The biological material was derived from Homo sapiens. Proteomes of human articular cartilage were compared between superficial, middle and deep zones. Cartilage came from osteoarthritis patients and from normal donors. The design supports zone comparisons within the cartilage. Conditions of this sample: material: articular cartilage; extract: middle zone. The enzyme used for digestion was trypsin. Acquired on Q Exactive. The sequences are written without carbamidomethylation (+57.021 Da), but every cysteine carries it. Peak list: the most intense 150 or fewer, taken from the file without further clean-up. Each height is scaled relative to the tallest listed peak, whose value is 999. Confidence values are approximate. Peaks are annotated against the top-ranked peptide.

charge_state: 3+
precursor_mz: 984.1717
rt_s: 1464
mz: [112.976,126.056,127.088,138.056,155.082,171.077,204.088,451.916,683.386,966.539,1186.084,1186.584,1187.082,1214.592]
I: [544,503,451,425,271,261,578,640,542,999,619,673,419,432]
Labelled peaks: 127.09 (a2+), 155.08 (b2+), 171.08 (P[+15.9949]G internal), 683.39 (y7+), 966.54 (y10+), 1186.08 (y26++), 1186.58 (y26++ M+1), 1187.08 (y26++ M+2), 1214.59 (y27++)
Interpretation: GPTGPIGPP[+15.9949]GPAGQP[+15.9949]GDKGEGGAP[+15.9949]GLP[+15.9949]GIAGPR
Reliability: less likely
Runners-up: none